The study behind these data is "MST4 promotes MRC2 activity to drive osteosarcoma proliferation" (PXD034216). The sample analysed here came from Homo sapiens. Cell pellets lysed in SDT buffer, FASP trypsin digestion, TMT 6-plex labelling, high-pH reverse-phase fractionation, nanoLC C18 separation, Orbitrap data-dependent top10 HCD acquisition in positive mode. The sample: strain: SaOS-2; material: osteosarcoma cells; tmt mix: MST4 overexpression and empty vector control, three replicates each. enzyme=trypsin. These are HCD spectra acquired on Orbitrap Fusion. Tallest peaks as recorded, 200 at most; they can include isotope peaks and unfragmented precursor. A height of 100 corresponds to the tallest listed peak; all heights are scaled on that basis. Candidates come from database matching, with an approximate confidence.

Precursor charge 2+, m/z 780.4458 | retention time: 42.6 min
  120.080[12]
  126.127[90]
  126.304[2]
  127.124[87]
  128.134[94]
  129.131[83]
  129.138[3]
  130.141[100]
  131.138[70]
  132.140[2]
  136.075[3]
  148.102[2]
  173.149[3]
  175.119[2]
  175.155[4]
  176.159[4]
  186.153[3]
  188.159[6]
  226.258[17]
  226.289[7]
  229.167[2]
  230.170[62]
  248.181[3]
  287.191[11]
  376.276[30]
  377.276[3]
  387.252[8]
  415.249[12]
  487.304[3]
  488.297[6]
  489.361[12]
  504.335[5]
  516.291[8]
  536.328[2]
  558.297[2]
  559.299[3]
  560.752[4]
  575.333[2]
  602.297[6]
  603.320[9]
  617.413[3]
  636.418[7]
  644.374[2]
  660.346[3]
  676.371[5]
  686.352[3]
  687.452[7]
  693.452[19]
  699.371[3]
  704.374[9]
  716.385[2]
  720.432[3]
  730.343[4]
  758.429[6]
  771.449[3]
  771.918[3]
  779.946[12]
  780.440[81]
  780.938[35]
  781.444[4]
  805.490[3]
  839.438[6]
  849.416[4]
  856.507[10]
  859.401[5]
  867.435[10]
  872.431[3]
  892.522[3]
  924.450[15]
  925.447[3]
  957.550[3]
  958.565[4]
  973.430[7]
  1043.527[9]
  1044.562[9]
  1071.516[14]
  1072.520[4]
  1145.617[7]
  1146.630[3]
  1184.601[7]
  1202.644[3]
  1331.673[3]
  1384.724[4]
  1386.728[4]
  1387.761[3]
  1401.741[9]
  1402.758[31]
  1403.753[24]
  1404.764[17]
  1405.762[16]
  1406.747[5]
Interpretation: [+229.1629]-GQTSTYGFLK[+229.1629]
Confidence in the match: 99%
Modifications: a TMT 6/10/11-plex tag on the N-terminus and a TMT 6/10/11-plex tag on K10 | Elemental formula: C66[13C]8H116N14[15N]2O20 | Precursor error: +0.6 ppm | Intensity explained: 77% | Bonds covered: 9 of 9 | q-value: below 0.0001 | Protein: RNA-binding protein 15 (RBM15, Q96T37) | Residues the ladder does not order: none
Peaks accounted for: 120.080 Imm-F, 126.127 reporter ion, 127.124 reporter ion, 128.134 reporter ion, 129.131 reporter ion, 129.138 reporter ion, 130.141 reporter ion, 131.138 reporter ion, 132.140 reporter ion M+1, 136.075 Imm-Y, 230.170 whole tag, 287.191 b1, 376.276 y1, 377.276 y1 M+1, 387.252 a2, 415.249 b2, 488.297 a3, 489.361 y2, 516.291 b3, 575.333 a4, 603.320 b4, 636.418 y3, 686.352 b5-H2O, 693.452 y4, 704.374 b5, 771.449 parent-H2O++, 771.918 parent-NH3++, 780.440 parent++, 780.938 parent++ M+1, 781.444 parent++ M+2, 839.438 a6, 849.416 b6-H2O, 856.507 y5, 867.435 b6, 924.450 b7, 925.447 b7 M+1, 957.550 y6, 1043.527 a8, 1071.516 b8, 1072.520 b8 M+1, 1145.617 y8, 1146.630 y8 M+1, 1184.601 b9